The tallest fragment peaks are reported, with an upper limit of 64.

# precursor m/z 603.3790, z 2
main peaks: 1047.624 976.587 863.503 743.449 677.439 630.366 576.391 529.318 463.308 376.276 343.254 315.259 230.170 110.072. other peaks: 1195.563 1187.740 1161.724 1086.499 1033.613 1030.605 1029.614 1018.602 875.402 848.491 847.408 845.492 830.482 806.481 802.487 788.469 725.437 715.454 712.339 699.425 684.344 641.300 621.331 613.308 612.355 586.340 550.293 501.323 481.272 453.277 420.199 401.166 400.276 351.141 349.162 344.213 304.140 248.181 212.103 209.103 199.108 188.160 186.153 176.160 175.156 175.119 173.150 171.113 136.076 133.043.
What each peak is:
230.17: tag ion
315.26: a1
343.25: b1
376.28: y1
400.28: b2
463.31: y2
501.32: a3
529.32: b3
576.39: y3
612.36: b4-H2O
630.37: b4
677.44: y4
715.45: a5
725.44: b5-H2O
743.45: b5
788.47: y5-H2O
802.49: a6
806.48: y5
830.48: b6
845.49: y6-H2O
863.50: y6
Candidates, best first:
1. (tmt)-LGETLSK(tmt) - 99%
PTMs: a TMT 6/10/11-plex tag on the N-terminus and a TMT 6/10/11-plex tag on K7 | Theoretical neutral mass: 1204.7433 Da | Explained intensity: 60% | Bond coverage: 6 of 6 | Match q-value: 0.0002 | Protein match: ATP-dependent helicase/deoxyribonuclease subunit B (addB, Q99VC4) | Protein positions: 758-764 | Species: Staphylococcus aureus

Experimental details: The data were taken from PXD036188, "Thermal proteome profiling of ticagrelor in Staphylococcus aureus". Sample species: Staphylococcus aureus. Conditions of this sample: tmt mix: ticagrelor doses and temperatures (2D thermal proteome profiling). Proteins were subjected to digestion with trypsin. Acquired on Q Exactive.